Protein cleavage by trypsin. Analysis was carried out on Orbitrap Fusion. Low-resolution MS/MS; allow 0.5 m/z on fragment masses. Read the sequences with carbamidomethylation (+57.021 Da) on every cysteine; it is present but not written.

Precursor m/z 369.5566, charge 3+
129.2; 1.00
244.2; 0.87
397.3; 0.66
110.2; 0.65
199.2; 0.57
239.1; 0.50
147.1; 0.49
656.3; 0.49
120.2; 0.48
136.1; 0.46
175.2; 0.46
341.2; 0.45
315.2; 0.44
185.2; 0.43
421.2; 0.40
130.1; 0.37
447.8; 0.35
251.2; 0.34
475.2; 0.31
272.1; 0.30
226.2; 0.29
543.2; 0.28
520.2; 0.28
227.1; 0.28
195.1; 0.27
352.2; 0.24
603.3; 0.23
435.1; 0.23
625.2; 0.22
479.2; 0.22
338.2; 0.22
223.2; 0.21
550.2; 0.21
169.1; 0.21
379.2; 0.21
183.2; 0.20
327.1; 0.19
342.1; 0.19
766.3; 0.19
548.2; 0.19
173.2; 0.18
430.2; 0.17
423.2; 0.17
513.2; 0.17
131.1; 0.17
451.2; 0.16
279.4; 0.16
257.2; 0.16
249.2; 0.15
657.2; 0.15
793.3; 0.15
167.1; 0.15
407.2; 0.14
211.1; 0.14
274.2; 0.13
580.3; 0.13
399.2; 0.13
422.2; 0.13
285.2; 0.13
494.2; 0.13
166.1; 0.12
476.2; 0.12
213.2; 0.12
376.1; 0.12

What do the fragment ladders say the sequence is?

Precursor neutral mass is 1105.648 Da (m/z 369.5566, charge state 3+).

Here is the y series, read from the C-terminus and starting from water plus a proton (19.018):
y1 147.1: +128.1 = K/Q
y2 244.2: +97.1 = P
y3 315.2: +71.0 = A
y4 430.2: +115.0 = D
y6 656.3: +226.1 = a gap that may be E + P, or L/I + L/I (this step gives no order)
From the last y ion to the intact peptide (MH+): 450.4 = an unread stretch

b ladder from the N-terminus, baseline proton = 1.007:
b2 213.2: +212.2 = a gap that may be D + P, or L/I + V (this step gives no order)
b4 451.2: +238.0 = a gap that may be H + T (this step gives no order)

These singly charged ions give only part of the sequence: <gap 212.2><gap 238.0><gap 226.1>DAP(K/Q).

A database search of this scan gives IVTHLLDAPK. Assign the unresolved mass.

- IV: calculated 212.152, observed 212.2
- TH: calculated 238.107, observed 238.0
- LL: calculated 226.168, observed 226.1
Peptide mass: 1105.650 Da (calculated).

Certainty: near certain
Peaks accounted for:
147.1  y1
244.2  y2
315.2  y3
430.2  y4
272.1  y5^2
656.3  y6
447.8  y8^2
213.2  b2
451.2  b4
129.2  y1-H2O
195.1  b2-H2O
185.2  a2
226.2  y2-H2O or b4^2
423.2  a4 or b8-H2O^2
110.2  imm(H)
657.2  y6+i